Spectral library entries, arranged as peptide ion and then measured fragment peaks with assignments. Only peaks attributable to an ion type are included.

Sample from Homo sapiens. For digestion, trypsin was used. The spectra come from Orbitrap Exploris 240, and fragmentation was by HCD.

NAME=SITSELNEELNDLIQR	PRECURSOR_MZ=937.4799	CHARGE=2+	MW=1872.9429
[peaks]
171.077   13 internal TS-H2O
173.129   71 a2
175.120   27 y1
189.088   10 internal TS
197.128   9 internal IT-H2O
201.123   44 b2
215.139   9 internal IT
228.135   9 internal LN
284.163   9 b3-H2O
286.150   7 y2-NH3
300.119   23 internal TSE-H2O
302.173   26 b3
303.177   32 y2
312.156   7 internal SEL-H2O
318.132   18 internal TSE
330.167   7 internal SEL
371.193   11 b4-H2O
416.264   23 y3
500.237   19 b5-H2O
518.241   7 b5
529.346   37 y4
644.371   15 y5
758.416   38 y6
871.510   40 y7
982.533   8 y8-H2O
1000.546   53 y8
1111.558   8 y9-H2O
1129.577   41 y9
1226.612   15 y10-NH3
1243.626   100 y10
1356.707   65 y11
1468.731   9 y12-NH3
1485.769   18 y12
1572.803   22 y13
Conf.: high, 99%